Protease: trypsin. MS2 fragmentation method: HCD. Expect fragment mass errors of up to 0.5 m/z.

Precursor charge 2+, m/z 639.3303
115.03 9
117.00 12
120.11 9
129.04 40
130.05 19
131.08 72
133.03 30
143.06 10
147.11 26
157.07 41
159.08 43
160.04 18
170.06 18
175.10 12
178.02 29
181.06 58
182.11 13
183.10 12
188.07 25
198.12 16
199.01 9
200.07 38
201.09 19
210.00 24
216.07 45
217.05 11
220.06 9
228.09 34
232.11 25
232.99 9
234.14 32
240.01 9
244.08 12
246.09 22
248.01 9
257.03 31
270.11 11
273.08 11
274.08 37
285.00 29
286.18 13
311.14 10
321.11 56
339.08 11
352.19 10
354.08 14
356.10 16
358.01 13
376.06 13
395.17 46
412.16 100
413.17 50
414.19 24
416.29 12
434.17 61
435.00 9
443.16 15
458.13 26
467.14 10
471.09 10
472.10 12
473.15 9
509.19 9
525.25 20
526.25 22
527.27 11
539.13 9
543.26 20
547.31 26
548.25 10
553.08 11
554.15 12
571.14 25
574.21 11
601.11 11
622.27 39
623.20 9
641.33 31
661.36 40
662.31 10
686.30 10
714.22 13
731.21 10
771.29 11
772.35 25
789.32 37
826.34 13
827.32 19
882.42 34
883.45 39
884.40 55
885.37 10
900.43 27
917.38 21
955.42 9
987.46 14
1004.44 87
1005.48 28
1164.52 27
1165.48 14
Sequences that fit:
* IC[Carbamidomethyl]SQQNILSSK (99%)
Mods: carbamidomethylation on C2
Chemical formula: C52H92N16O19S
Monoisotopic mass: 1276.6445 Da
Error: +1.2 ppm
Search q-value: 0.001
Peptide ends: one end was not made by the enzyme
Order taken from the database: none
What each peak is: y1 147.11, y2 234.14, y3 321.11, y4 434.17, y5 547.31, y6 661.36, y7 789.32, y7(2+) 395.17, y8 917.38, y9 1004.44, y10 1164.52, b2 274.08, b6 731.21, y1-18 129.04, y7-17 772.35, y8-17 900.43, y9-17 987.46, b4-18 471.09, b4-17 472.10, b6-17 714.22, b7-18 826.34, b7-17 827.32, a2 246.09, y4 13C 435.00, y5 13C 548.25, y6 13C 662.31, y9 13C 1005.48, y10 13C 1165.48